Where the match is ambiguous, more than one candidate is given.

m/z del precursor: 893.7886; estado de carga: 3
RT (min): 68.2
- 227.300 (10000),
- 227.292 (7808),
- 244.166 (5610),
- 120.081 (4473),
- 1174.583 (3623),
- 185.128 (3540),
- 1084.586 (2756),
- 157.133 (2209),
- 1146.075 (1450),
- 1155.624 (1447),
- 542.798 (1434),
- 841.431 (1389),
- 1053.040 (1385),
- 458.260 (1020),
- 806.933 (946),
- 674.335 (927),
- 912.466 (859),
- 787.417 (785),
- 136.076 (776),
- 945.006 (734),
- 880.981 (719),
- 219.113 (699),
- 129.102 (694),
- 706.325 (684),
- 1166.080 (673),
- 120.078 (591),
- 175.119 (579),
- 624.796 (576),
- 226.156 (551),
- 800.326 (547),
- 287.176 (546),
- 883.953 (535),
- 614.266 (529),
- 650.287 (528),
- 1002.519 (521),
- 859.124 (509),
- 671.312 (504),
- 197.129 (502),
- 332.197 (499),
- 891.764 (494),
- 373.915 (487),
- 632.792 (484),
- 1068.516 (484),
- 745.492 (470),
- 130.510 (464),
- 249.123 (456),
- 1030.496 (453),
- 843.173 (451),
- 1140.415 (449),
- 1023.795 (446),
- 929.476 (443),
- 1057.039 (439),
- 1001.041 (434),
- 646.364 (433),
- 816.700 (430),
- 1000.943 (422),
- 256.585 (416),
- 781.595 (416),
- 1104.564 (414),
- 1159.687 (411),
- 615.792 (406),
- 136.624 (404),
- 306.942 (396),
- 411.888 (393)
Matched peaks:
244.166 → y2
458.260 → y4
674.335 → y6
787.417 → y7
1084.586 → y10
542.798 → y10 2+
1155.624 → y11
945.006 → y17 2+
1002.519 → y18 2+
1053.040 → y19 2+
1146.075 → y21 2+
1174.583 → y22 2+
185.128 → b2
332.197 → b3
624.796 → b12 2+
706.325 → b13 2+
129.102 → y1-H2O
226.156 → y2-H2O
1166.080 → y22-NH3 2+
615.792 → b12-H2O 2+
157.133 → a2
219.113 → internal AF
120.081 → imm F
136.076 → imm Y
Shortlist:
1) IAFGGETDEATRYIAPTVLTDVDPK | almost certain
Mods: none
Calculated monoisotopic mass: 2678.3439 Da
Precursor mass error: +0.0 ppm
Explained intensity: 50%
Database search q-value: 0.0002
Source protein: Aldehyde dehydrogenase family 3 member A2 (ALDH3A2, P51648)
Organism: Homo sapiens
Observed mass: 2678.344 Da
Order taken from the database: I1-A2, G5-E6, E9-R12, P16-V18, T20-D21, V22-D23, P24-K25

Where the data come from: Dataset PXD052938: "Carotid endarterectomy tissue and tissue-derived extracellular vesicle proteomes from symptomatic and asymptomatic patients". Species sampled: Homo sapiens. Protease for the digest: trypsin. Precursors were fragmented using HCD; instrument: Orbitrap Exploris 480.